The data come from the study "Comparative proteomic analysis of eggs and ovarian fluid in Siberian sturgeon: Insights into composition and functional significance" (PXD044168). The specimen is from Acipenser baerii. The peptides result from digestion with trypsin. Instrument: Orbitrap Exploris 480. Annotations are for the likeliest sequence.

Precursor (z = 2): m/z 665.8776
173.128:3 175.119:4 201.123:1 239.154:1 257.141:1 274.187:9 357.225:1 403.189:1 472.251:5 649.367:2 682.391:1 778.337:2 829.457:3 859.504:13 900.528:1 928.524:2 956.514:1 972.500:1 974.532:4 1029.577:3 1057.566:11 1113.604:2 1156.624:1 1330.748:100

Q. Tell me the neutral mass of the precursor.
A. 1329.741 Da = 2 × (m/z − 1.00728).

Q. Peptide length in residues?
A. 11 amino acid residues.

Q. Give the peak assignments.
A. 175.119 (y1 +R) | 274.187 (y2 +V) | 649.367 (y5 +FVE) | 859.504 (y7 +PI) | 974.532 (y8 +D) | 201.123 (b2 +SL) | 357.225 (b3 +R) | 472.251 (b4 +D) | 682.391 (b6 +PI) | 829.457 (b7 +F) | 928.524 (b8 +V) | 1057.566 (b9 +E) | 956.514 (y8-18) | 1113.604 (y9-17) | 173.128 (a2) | 900.528 (a8) | 1029.577 (a9) | 1330.748 (precursor)

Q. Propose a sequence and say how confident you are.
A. {"SLRDPIFVEVR": 0.99}

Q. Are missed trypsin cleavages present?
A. The peptide has 1, after R3.

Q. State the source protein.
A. Zona pellucida sperm-binding protein 4-like (Zp4, A0AAD8CQM3, Acipenser oxyrinchus), residues 346 to 356.

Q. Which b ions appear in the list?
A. b2, b3, b4, b6, b7, b8 and b9.

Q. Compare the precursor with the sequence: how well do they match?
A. Theory gives m/z 665.8775; the error is then +0.1 ppm.